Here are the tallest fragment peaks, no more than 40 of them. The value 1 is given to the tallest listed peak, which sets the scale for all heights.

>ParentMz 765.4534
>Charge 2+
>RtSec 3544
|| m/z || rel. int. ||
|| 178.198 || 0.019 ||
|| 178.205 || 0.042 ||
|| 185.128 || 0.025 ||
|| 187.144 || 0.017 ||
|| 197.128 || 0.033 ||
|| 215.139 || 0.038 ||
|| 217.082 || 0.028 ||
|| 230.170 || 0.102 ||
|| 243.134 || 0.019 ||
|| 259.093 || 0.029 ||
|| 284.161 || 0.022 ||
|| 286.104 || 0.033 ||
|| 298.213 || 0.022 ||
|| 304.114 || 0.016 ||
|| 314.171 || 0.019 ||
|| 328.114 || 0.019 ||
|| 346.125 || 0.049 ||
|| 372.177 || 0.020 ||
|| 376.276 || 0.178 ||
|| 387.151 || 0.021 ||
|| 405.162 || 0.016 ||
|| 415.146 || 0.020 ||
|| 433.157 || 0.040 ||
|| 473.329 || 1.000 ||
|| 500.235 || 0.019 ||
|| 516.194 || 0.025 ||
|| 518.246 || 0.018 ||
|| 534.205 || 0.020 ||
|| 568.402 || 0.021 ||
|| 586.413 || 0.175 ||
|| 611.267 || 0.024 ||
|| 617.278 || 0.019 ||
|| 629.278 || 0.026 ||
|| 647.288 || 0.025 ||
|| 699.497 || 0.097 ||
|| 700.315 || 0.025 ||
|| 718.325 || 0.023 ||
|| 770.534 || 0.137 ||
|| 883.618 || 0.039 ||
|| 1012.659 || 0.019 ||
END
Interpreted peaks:
473.329  y2
376.276  y1
586.413  y3
770.534  y5
230.170  tag ion
699.497  y4
346.125  int. SEE
433.157  int. SSEE
883.618  y6
215.139  b2
286.104  int. SSE-H2O
197.128  b2-H2O
259.093  int. EE
217.082  int. SE
629.278  b6-H2O
647.288  b6
185.128  int. IA
284.161  b3-H2O
298.213  int. IAL
568.402  y3-H2O
372.177  int. EEI
314.171  int. EIA
500.235  b5-H2O
1012.659  y7
243.134  int. EI
328.114  int. SEE-H2O
518.246  b5
187.144  a2
304.114  int. SSE
405.162  int. TSSE
Likeliest peptide: LTSSEEIALLPK(tmt) (confidence 0.99)
Chemical formula: C66[13C]4H121N14[15N]O22
Mass error: +0.5 ppm
Matched intensity: 91%
Bonds covered: 8 of 11
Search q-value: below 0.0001
Observed mass: 1528.892 Da
Order not fixed by the main ion series: L1-T2, S3-E5

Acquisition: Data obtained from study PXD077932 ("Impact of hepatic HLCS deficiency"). Species sampled: Mus musculus. Recorded for this sample: run type: fraction series; material: liver; genotype: Hlcs floxed; time: 24 h fasted; tmt mix: eGFP-injected control and iCre-injected Hlcs liver knockout; fraction: 14. Protein cleavage by trypsin. Tandem mass spectra were obtained on Orbitrap Fusion Lumos by means of HCD fragmentation.